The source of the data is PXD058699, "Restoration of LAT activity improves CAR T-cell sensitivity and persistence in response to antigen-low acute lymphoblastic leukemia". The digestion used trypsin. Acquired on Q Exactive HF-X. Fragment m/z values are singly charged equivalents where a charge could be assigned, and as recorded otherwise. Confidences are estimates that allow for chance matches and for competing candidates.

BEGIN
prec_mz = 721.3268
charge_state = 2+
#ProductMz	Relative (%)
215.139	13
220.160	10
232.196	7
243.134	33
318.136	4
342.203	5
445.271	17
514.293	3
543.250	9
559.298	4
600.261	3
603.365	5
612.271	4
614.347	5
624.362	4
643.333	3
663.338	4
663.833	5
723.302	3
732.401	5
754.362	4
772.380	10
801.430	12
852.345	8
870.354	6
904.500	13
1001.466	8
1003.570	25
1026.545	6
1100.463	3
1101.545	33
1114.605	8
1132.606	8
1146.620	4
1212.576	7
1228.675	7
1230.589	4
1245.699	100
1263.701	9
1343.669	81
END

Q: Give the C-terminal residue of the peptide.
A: K, lysine.

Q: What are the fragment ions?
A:
a2	215.139
y2-H3PO4	220.160
b2	243.134
y2	318.136
b3	342.203
y4-H3PO4	445.271
y4	543.250
y9^2+	600.261
b5	603.365
y5-H3PO4	612.271
b6	732.401
b7-H3PO4	801.430
y7-H3PO4	870.354
b9-H3PO4	1026.545
y8	1100.463
y9-H3PO4	1101.545
y10-H3PO4	1230.589

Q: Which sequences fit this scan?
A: IEVK(+4)EES(ph)PQS(ph)K(+4) [99%]